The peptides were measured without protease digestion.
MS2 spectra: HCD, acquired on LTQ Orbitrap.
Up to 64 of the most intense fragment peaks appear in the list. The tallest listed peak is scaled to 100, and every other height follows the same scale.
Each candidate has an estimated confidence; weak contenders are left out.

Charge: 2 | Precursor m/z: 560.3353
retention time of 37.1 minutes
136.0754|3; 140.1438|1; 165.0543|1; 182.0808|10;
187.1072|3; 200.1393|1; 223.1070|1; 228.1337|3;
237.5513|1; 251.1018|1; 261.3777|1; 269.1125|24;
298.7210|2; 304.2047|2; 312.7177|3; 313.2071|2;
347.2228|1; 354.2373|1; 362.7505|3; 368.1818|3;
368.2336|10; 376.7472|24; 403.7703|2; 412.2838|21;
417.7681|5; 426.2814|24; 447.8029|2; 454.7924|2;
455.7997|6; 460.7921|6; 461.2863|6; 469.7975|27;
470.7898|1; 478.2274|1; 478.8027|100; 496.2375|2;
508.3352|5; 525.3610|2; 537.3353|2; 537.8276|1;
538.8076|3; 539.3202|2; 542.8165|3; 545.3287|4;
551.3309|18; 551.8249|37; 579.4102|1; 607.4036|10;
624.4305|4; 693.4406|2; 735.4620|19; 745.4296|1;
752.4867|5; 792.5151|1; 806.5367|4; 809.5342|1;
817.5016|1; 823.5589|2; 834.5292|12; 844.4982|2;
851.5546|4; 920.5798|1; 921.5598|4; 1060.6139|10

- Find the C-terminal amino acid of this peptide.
  Y, that is, tyrosine.

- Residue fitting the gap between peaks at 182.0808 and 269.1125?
  For a gap of 87.0317, the match is serine (S), with residue mass 87.0320.

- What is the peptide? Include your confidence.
  RRVLVQVSY [99%]

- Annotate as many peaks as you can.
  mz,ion
136.08,imm Y
182.08,y1
187.11,int VS
200.14,int VQ-28
228.13,int VQ
251.10,y2-18
269.11,y2
304.20,b5-17^2+
312.72,b5^2+
313.21,b2
368.18,y3
368.23,b6-17^2+
376.75,b6^2+
417.77,b7-17^2+
426.28,b7^2+
460.79,b8-18^2+
461.29,b8-17^2+
469.80,b8^2+
478.23,y4-18
496.24,y4
508.34,b4-17
525.36,b4
551.33,prec-18^2+
551.82,prec-17^2+
607.40,b5-17
624.43,b5
735.46,b6-17
752.49,b6
823.56,a7
834.53,b7-17
851.55,b7
920.58,b8-18
921.56,b8-17